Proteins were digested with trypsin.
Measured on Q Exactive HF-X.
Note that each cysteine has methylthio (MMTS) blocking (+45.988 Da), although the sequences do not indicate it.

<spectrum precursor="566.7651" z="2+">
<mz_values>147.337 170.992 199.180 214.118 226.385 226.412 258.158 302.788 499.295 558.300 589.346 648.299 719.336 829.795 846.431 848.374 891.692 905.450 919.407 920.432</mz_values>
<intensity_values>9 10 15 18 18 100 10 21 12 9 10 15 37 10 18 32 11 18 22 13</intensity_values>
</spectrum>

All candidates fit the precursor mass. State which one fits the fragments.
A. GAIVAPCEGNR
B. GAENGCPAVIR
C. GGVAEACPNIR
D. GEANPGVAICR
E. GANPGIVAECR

C, peptide GGVAEACPNIR. Matched fragment ions of the b and y series: 0 for A, 0 for B, 6 for C, 0 for D and 0 for E.

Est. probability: 99%
Ion assignments:
mz,ion
719.336,y6
848.374,y7
919.407,y8
214.118,b3
648.299,y5
499.295,y4